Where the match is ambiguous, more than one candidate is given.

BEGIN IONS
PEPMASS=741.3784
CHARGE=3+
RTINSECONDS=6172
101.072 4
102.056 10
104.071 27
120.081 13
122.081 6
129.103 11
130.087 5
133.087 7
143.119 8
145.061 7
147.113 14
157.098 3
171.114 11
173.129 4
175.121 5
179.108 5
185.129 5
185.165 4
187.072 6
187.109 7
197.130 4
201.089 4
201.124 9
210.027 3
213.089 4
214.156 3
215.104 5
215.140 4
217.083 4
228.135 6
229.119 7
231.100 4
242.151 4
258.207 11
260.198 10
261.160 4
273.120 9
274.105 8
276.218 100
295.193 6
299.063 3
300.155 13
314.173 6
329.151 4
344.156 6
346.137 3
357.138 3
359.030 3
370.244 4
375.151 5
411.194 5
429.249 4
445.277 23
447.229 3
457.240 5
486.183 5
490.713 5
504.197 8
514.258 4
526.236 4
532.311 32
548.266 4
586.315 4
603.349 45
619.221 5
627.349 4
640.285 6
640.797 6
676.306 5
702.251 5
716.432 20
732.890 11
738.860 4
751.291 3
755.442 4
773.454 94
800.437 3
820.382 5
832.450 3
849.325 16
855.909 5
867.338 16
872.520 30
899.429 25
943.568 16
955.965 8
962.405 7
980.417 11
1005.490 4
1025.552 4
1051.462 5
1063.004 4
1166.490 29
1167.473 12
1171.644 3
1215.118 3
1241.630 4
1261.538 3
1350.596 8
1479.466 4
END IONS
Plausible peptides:
- SGETEDTFIADLAVGLASGQIK | 0.99
Mods: none; Calculated mass: 2221.1114 Da; Mass error: +0.9 ppm; Share of listed intensity explained: 60%; Bonds covered: 18 of 21; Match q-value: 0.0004; Measured neutral mass: 2221.113 Da; Residues the ladder does not order: S1-G2, T7-F8, G19-Q20
Fragment matches:
  773.454 y8
  603.349 y6
  532.311 y5
  872.520 y9
  1166.490 b11
  445.277 y4
  716.432 y7
  943.568 y10
  867.338 b8
  849.325 b8-H2O
  147.113 y1
  300.155 internal IAD
  120.081 imm. F
  129.103 y1-H2O
  980.417 b9
  171.114 internal AV
  102.056 imm. E
  260.198 y2
  273.120 internal SGQ
  201.124 internal DL-CO
  274.105 b3
  504.197 b5
  143.119 internal AV-CO
  1350.596 b13
  229.119 internal DL
  145.061 b2
  962.405 b9-H2O
  228.135 internal AVG
  187.072 internal GE
  344.156 internal ASGQ
  130.087 y1-NH3
  185.129 internal IA
  486.183 b5-H2O
  619.221 b6
  1051.462 b10
  702.251 b7-H2O
  375.151 b4
  231.100 internal ET
  370.244 y3-H2O
  101.072 imm. Q
  217.083 internal DT
  213.089 internal ET-H2O
  755.442 y8-H2O
  586.315 y6-NH3
  242.151 internal QI
  261.160 internal FI
  357.138 b4-H2O
  447.229 internal FIAD
  157.098 internal VG
  214.156 internal QI-CO

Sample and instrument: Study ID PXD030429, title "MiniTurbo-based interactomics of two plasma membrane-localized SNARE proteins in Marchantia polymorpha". Organism of origin: Marchantia polymorpha. Streptavidin or Myc-Trap pulldown, on-bead trypsin digestion, stage-tip desalting; nanoLC C18 (EASY-nLC) coupled to Q Exactive (Plus), DDA Top10/Top15 HCD. The peptides result from digestion with trypsin. The measurements used Q Exactive as the mass spectrometer and HCD for fragmentation.